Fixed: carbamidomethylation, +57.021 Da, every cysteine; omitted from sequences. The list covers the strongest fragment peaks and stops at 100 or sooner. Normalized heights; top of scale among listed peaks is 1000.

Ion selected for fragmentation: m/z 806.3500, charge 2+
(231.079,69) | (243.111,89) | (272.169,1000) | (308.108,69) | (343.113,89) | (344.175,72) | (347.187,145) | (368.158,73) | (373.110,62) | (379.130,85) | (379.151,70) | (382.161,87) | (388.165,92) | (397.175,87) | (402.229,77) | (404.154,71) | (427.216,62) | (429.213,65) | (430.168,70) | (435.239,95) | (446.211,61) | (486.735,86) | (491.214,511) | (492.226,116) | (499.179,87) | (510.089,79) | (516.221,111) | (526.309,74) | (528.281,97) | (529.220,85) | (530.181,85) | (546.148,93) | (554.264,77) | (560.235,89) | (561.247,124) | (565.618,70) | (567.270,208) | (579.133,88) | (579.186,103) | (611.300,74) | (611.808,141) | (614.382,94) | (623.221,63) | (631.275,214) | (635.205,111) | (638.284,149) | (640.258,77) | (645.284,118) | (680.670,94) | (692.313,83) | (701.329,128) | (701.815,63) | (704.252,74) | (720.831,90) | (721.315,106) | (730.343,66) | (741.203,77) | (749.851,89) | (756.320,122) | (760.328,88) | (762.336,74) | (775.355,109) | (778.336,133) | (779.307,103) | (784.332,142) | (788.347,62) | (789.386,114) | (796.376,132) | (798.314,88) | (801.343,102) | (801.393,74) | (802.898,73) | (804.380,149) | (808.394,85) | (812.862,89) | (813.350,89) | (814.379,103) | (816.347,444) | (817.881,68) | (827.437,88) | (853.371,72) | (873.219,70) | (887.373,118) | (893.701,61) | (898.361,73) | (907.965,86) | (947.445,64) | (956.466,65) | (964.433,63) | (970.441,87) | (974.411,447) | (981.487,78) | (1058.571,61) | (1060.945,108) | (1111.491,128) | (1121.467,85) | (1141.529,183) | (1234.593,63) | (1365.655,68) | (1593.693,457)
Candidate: M[+15.9949]TELFSAGNEEDPR - near certain, 99%
Chemical formula: C66H102N18O27S; Calculated mass: 1610.6883 Da; Precursor error: -1.7 ppm; Bonds covered: 8 of 13; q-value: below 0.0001; Protein's organism: Saccharomyces cerevisiae
Peaks accounted for: 272.169 is y2, 645.284 is y5, 816.347 is y7, 887.373 is y8, 974.411 is y9, 1121.467 is y10, 561.247 is y10 2+, 1234.593 is y11, 491.214 is b4, 638.284 is b5, 853.371 is b8, 231.079 is b2-H2O, 427.216 is b4-CH4SO, 778.336 is b7-H2O

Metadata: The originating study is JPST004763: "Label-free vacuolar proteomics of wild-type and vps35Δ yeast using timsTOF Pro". Species sampled: Saccharomyces cerevisiae. Vacuoles were isolated from wild-type and vps35 deletion Saccharomyces cerevisiae grown to stationary phase and analysed by label-free proteomics. The aim was to identify retromer cargoes that accumulate in vacuoles when the retromer subunit Vps35 is missing. The sample: strain: BY4741; material: isolated vacuoles; genotype: vps35 deletion; time: stationary phase. Proteins were cut into peptides with trypsin. What were the spectra measured on? timsTOF Pro.